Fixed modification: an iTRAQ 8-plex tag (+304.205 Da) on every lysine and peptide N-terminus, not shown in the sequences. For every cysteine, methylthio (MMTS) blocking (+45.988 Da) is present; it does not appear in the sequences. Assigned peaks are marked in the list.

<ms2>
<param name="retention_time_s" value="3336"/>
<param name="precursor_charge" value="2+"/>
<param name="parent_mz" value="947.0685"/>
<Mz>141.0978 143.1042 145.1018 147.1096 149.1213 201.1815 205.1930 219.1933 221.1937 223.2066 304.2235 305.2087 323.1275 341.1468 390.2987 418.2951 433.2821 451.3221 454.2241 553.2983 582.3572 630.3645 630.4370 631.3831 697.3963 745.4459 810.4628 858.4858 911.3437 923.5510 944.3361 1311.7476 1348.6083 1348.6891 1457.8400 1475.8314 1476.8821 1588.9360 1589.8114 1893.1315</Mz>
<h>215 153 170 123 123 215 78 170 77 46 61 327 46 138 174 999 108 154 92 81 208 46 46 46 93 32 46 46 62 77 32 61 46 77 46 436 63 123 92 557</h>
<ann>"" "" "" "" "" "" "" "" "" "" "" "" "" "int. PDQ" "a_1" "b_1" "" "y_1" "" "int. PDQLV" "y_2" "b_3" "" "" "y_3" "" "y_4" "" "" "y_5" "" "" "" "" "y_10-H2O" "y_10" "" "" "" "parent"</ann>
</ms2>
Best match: IPDQLVILDMK (confident)
Monoisotopic mass: 1892.1266 Da
Mass error: -2.2 ppm
Explained intensity: 53%
Backbone bonds with an ion: 7 of 10
Protein: Transmembrane emp24 domain-containing protein 10 (TMED10, P49755)
Residues: 117-127
Residues the ladder does not order: P2-D3, Q4-V6

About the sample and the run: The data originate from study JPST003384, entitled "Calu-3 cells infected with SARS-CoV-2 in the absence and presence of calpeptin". The material is from Homo sapiens. The sample: strain: Calu-3; material: cells. Digestion: trypsin. Data were collected on TripleTOF 5600.